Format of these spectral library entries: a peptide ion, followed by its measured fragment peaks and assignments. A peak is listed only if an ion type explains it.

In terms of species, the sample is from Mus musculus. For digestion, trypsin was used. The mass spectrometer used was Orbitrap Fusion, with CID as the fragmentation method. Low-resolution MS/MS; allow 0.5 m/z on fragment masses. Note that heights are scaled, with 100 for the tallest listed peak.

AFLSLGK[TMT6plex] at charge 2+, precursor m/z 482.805
219.32 7 b2
332.39 11 b3
374.13 18 y5^2
376.41 35 y1
377.46 9 y1 iso1
401.39 11 b4-H2O
419.38 12 b4
433.42 100 y2
434.49 18 y2 iso1
473.99 45 parent-H2O^2
514.40 36 b5-H2O
515.39 8 b5-H2O iso1
532.41 45 b5
533.43 11 b5 iso1
546.49 15 y3
547.58 4 y3 iso1
589.36 8 b6
633.49 21 y4
634.54 5 y4 iso1
Conf.: 99%

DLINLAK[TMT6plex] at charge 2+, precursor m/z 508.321
229.31 9 b2
342.34 18 b3
376.42 63 y1
377.34 10 y1 iso1
394.45 16 y5^2
447.45 100 y2
448.53 15 y2 iso1
456.39 13 b4
499.67 63 parent-H2O^2
541.41 5 a5
552.33 15 b5-NH3
560.48 12 y3
569.36 60 b5
570.32 22 b5 iso1
640.36 34 b6
641.42 13 b6 iso1
674.50 32 y4
675.52 10 y4 iso1
Conf.: 95%